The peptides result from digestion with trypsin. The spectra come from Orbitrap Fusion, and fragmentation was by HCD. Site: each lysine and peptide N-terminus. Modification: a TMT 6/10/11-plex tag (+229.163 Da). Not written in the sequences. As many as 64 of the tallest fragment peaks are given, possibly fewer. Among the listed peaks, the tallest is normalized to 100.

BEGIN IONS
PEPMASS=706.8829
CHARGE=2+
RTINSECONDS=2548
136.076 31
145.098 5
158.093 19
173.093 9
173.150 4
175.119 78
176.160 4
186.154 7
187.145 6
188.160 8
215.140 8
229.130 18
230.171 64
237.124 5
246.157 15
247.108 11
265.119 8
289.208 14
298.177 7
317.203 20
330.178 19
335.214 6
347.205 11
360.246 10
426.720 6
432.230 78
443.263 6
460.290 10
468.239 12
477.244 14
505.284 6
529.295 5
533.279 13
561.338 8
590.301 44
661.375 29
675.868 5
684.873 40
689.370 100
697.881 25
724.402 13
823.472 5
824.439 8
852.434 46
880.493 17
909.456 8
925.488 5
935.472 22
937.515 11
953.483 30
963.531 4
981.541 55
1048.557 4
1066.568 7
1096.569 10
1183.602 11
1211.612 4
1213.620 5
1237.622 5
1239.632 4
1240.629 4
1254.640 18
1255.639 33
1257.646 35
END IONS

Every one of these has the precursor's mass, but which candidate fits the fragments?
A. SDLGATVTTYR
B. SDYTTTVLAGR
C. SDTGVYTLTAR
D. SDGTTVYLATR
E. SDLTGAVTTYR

Answer: C

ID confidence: very strong
Peak labels:
mz,ion
689.370,b5
175.119,y1
432.230,b2
230.171,intact tag
981.541,y9
852.434,b6
590.301,b4
136.076,Imm-Y
953.483,b7
661.375,a5
697.881,parent-H2O++
935.472,b7-H2O
317.203,b1
158.093,y1-NH3
330.178,y3-NH3
229.130,y2-NH3
880.493,y8
246.157,y2
289.208,a1
724.402,y6
533.279,b3
247.108,int. YT-H2O
347.205,y3
1096.569,y10
460.290,y4
173.093,int. TA
265.119,int. YT
215.140,int. TL
561.338,y5
824.439,a6
1066.568,b8
505.284,a3
187.145,int. TL-CO
443.263,y4-NH3
145.098,int. TA-CO
823.472,y7
925.488,a7
237.124,int. YT-CO
1048.557,b8-H2O
963.531,y9-H2O